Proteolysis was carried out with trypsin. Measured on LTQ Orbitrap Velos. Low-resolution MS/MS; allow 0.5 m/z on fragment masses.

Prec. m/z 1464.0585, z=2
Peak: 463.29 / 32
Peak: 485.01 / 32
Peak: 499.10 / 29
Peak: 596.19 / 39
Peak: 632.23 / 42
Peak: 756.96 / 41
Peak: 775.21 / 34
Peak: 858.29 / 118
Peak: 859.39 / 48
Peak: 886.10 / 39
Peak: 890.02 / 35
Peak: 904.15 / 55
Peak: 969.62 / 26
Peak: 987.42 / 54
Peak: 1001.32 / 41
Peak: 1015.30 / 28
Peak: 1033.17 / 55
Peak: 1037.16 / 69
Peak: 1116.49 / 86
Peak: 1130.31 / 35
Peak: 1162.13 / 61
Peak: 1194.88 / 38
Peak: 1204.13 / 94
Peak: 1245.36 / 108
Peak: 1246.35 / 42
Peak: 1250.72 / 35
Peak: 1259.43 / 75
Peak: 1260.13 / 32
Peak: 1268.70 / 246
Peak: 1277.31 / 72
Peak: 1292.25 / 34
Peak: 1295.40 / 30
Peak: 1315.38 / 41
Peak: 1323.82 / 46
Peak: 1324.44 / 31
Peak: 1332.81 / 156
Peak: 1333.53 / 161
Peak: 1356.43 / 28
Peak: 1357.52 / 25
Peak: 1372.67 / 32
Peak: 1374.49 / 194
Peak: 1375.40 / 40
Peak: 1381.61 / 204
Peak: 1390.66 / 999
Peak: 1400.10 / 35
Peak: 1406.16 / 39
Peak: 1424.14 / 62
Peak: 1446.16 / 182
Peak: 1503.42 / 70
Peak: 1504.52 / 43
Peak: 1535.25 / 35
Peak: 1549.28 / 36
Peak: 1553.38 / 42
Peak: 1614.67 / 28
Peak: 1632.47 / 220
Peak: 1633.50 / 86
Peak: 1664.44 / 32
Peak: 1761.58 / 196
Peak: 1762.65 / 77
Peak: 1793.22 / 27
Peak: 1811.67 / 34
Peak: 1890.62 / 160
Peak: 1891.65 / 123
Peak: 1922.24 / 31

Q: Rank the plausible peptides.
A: KKVEEEDEEEEEEEEEEEEEEDE, 0.99

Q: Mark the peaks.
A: b22++ = 1390.66, b20++ = 1268.70, b13 = 1632.47, b22-H2O++ = 1381.61, b14 = 1761.58, b11 = 1374.49, b15 = 1890.62, b21++ = 1332.81, b15 13C = 1891.65, b7 = 858.29, b10 = 1245.36, b19++ = 1204.13, b13 13C = 1633.50, b9 = 1116.49, b14 13C = 1762.65, y10-H2O = 1277.31, b12 = 1503.42, y8 = 1037.16, b8 = 987.42, b7 13C = 859.39, b12 13C = 1504.52, y12 = 1553.38, b10 13C = 1246.35, b11 13C = 1375.40, b5-H2O = 596.19, y22++ = 1400.10, b4 = 485.01, y13-H2O = 1664.44, y10 = 1295.40, b11-H2O = 1356.43